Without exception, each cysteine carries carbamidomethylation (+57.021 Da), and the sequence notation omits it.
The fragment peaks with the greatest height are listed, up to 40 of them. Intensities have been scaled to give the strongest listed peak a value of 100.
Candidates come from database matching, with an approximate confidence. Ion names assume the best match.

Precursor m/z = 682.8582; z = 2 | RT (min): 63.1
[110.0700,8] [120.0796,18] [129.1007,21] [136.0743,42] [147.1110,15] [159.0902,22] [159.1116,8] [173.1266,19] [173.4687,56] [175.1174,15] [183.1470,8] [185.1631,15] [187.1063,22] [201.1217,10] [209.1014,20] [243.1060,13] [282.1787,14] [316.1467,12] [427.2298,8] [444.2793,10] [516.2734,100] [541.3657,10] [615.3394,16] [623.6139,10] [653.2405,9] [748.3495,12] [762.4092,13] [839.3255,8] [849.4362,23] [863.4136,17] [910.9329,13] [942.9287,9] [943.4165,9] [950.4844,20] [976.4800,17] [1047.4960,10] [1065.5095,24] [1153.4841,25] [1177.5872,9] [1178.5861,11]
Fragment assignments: 147.11 y1 +K, 516.27 y5, 615.34 y6 +V, 762.41 y7 +F, 950.48 y9 +TS, 1065.51 y10 +D, 1178.59 y11 +L, 187.11 b2 +VS, 849.44 b8, 129.10 y1-H2O, 1047.50 y10-H2O, 282.18 b3-H2O, 159.11 a2, 173.13 int SL-CO, 201.12 int SL, 316.15 int SLD, 120.08 imm. F
Putative peptide: VSLDTSFVPNTGK (prob. 0.99)
PTMs: none
Chemical formula: C60H97N15O21
Calculated mass: 1363.6983 Da
Precursor mass error: +2.6 ppm
Measured neutral mass: 1363.702 Da

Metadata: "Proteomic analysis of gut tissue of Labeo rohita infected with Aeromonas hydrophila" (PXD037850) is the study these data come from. Organism(s): Labeo rohita. Sample details: material: intestine tissue; treatment: vehicle (PBS injection); time: 48 hours post infection. Cleavage enzyme: trypsin. Spectra were recorded on Orbitrap Fusion using HCD fragmentation.